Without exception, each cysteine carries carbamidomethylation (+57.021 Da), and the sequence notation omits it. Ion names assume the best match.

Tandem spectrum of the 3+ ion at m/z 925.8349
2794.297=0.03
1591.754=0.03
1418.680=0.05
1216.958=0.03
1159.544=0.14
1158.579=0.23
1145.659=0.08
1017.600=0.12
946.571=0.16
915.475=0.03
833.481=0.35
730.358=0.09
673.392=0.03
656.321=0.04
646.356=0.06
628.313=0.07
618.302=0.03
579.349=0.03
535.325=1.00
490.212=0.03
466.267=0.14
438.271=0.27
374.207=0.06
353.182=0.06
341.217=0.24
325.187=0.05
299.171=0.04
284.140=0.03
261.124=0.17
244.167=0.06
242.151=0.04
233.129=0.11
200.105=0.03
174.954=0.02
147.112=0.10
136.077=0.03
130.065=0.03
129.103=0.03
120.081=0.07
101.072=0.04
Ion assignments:
- immonium Q, 101.072
- y1-H2O, 129.103
- immonium Y, 136.077
- y1, 147.112
- AQ internal, 200.105
- PY-CO internal, 233.129
- LQ internal, 242.151
- y2, 244.167
- PY internal, 261.124
- b3-H2O, 284.140
- VQA internal, 299.171
- y3, 341.217
- PYL internal, 374.207
- y4, 438.271
- y5, 535.325
- y6-NH3, 646.356
- b6, 730.358
- y8, 833.481
- y9, 946.571
- y10, 1017.600
- y11, 1145.659
- b10, 1158.579
- b12, 1418.680
Candidate peptides:
  IGMELWQTAQPYLVQALGLQPPPPK - 99%
Calculated monoisotopic mass: 2774.4829 Da | Precursor mass error: -0.0 ppm | Share of listed intensity explained: 80% | Bonds covered: 12 of 24 | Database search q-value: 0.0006 | Protein's organism: Trypanosoma brucei | Order not shown by the fragments: I1-W6, Q7-Q10, P11-Y12, L13-V14, G18-Q20

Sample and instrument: Sampled organism(s): Trypanosoma brucei. The sample: material: cells; time: bloodstream form. The proteins had been digested by trypsin. Measured on Q Exactive. These are deconvoluted peaks, so an ion of higher charge, the precursor included, can appear at its 1+ m/z.